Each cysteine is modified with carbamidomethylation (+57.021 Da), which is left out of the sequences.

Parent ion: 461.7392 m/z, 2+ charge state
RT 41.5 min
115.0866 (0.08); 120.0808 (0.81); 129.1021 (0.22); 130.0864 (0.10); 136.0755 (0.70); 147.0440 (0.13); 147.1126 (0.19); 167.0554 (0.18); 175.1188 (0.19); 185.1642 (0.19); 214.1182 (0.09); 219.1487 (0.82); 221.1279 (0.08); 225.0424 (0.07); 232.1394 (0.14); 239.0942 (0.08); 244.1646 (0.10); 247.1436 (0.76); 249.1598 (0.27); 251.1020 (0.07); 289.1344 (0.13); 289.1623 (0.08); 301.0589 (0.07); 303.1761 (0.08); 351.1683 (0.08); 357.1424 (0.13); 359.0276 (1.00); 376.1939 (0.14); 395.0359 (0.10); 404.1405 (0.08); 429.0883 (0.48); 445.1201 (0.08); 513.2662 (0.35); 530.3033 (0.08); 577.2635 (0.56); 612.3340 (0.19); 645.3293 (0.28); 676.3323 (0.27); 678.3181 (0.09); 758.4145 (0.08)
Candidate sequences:
- FVVPEGM(ox)K (prob. 99%)
Modified residues: oxidation on M7; Error: +0.9 ppm; Intensity explained: 47%; Bonds covered: 4 of 7; From protein: DNA-directed RNA polymerase RBP11-like dimerisation domain-containing protein (AXG93_1847s1250, A0A176VFI8); Protein's organism: Marchantia polymorpha; Stretches of unproven order: F1-V2, P4-E5, G6-M7
Fragment ions: y1 at 147.1126, y3 at 351.1683, y5 at 577.2635, y5(2+) at 289.1344, y6 at 676.3323, b2 at 247.1436, y1-H2O at 129.1021, y1-NH3 at 130.0864, y5-CH4SO at 513.2662, y6-CH4SO at 612.3340, a2 at 219.1487, imm(F) at 120.0808
Apparently also in the isolation window: YLDNIGAR (2+), giving y1 at 175.1188, y3 at 303.1761, y5 at 530.3033, y6 at 645.3293, y7 at 758.4145

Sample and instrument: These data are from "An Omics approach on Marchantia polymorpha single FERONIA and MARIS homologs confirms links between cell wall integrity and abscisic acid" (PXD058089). The analysed material came from Marchantia polymorpha. The study compares Marchantia polymorpha knock-down mutants of the FERONIA homolog (Mpfer-1) and the MARIS homolog (Mpmri-1) with wild-type Tak-1 and Tak-2 by transcriptomics and proteomics. It asks how these cell wall integrity components regulate defense and abscisic acid responses. The sample: run type: fraction series; material: thallus with rhizoids; pooled conditions: Tak-1, Tak-2, Mpfer-1, Mpmri-1; extract: strong cation exchange fractionation; fraction: SCX fraction 6. Enzyme: trypsin. How were the spectra acquired? On Q Exactive Plus, using HCD.